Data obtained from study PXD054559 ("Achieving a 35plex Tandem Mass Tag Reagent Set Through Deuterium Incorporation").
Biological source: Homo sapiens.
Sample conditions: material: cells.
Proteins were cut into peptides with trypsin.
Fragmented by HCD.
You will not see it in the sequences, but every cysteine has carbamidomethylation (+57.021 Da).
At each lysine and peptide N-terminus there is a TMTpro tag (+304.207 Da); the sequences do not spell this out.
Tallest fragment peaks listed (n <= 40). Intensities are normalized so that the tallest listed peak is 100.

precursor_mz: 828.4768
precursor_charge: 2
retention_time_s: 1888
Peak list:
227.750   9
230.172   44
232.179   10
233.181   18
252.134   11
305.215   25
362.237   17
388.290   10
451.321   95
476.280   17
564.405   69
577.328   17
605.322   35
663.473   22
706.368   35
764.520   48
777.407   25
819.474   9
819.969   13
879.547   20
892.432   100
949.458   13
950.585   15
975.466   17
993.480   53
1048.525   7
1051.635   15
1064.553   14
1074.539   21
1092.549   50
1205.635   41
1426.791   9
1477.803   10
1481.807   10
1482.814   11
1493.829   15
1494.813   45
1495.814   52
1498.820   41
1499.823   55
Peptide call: GNETADTVLK
Confidence: firm
Modifications: only the fixed ones
Matched intensity: 68%
Backbone bonds with an ion: 9 of 9
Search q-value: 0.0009
Protein match: Prefoldin subunit 3 (VBP1, P61758)
Protein's organism: Homo sapiens
Measured neutral mass: 1654.939 Da
Peptide ends: one end was not made by the enzyme
Residues whose order the peaks leave open: none
Fragment annotation: tag ion 305.215, b1 362.237, y1 451.321, b2 476.280, y2 564.405, a3 577.328, b3 605.322, y3 663.473, b4 706.368, y4 764.520, b5 777.407, precursor-H2O^2 819.474, precursor-NH3^2 819.969, y5 879.547, b6 892.432, y6 950.585, b7-H2O 975.466, b7 993.480, y7 1051.635, a8 1064.553, b8-H2O 1074.539, b8 1092.549, b9 1205.635